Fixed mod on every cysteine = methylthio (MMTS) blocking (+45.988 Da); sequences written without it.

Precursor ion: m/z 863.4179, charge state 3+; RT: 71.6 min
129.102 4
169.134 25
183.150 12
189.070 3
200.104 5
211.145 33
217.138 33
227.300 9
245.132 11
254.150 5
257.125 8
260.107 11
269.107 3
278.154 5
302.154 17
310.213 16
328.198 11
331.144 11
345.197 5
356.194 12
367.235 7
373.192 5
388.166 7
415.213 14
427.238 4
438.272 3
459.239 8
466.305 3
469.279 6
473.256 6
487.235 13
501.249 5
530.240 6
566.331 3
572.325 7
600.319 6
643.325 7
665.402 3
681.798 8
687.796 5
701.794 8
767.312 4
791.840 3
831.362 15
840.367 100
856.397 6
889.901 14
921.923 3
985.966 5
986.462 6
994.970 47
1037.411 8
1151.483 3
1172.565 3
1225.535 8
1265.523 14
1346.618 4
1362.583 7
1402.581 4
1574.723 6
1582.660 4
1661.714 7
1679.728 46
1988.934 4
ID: IMGAAGVPLVPGYHGH[+15.9949]EQDIDHMK
Est. probability: 95%
PTMs: oxidation on H16
Matched intensity: 76%
Bonds covered: 14 of 23
Measured neutral mass: 2587.232 Da
Stretches of unproven order: I1-M2, A5-G6, P8-L9, G12-Y13, G15-D19, M23-K24
Assigned peaks:
129.102 4 y(1)-H2O
169.134 25 ?
183.150 12 internal-PL-CO
189.070 3 internal-MG
200.104 5 internal-GAA
211.145 33 internal-PL
217.138 33 a(2)
227.300 9 ?
245.132 11 b(2)
254.150 5 internal-GVP
257.125 8 internal-GAAG
260.107 11 internal-MGA
269.107 3 internal-HM
278.154 5 y(2)
302.154 17 b(3)
310.213 16 internal-VPL
328.198 11 ?
331.144 11 internal-MGAA
345.197 5 a(4)
356.194 12 ?
367.235 7 internal-GVPL
373.192 5 b(4)
388.166 7 ?
415.213 14 y(3)
427.238 4 ?
438.272 3 ?
459.239 8 ?
466.305 3 ?
469.279 6 ?
473.256 6 a(6)
487.235 13 ?
501.249 5 b(6)
530.240 6 y(4)
566.331 3 ?
572.325 7 a(7)
600.319 6 b(7)
643.325 7 y(5)
665.402 3 ?
681.798 8 y(11)^2
687.796 5 ?
701.794 8 ?
767.312 4 ?
791.840 3 y(13)^2
831.362 15 y(14)-H2O^2
840.367 100 y(14)^2
856.397 6 ?
889.901 14 y(15)^2
921.923 3 ?
985.966 5 y(17)-H2O^2
986.462 6 y(17)-NH3^2
994.970 47 y(17)^2
1037.411 8 ?
1151.483 3 y(9)-NH3
1172.565 3 y(22)^2
1225.535 8 y(10)
1265.523 14 ?
1346.618 4 ?
1362.583 7 y(11)
1402.581 4 ?
1574.723 6 ?
1582.660 4 y(13)
1661.714 7 y(14)-H2O
1679.728 46 y(14)
1988.934 4 y(17)

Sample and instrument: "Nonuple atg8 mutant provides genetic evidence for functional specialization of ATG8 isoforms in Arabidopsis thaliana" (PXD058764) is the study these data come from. Sample: Arabidopsis thaliana. The sample: strain: Col-0; material: seedlings, 7-day-old; extract: streptavidin pull-down of biotinylated proteins, on-bead trypsin digest. Digest: trypsin. The peptide ions were fragmented by HCD; the mass spectrometer was Orbitrap Exploris 480.